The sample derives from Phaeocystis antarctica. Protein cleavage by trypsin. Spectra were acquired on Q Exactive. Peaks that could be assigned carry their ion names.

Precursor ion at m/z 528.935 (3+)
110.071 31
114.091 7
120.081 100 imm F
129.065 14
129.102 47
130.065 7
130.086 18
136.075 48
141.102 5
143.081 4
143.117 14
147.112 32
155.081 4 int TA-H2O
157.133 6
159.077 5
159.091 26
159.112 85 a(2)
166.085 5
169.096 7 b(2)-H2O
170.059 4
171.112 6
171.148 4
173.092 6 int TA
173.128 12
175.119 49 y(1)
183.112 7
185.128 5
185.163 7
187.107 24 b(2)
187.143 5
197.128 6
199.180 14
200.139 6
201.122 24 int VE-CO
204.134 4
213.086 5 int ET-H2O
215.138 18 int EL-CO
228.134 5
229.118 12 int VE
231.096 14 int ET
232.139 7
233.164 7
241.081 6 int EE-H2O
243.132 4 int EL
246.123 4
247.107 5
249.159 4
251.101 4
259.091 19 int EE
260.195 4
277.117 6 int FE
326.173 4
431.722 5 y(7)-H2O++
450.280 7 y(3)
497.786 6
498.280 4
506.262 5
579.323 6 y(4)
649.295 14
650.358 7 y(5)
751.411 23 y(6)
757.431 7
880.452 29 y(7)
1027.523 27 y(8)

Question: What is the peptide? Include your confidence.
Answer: SVEELFETAEFKR [confident]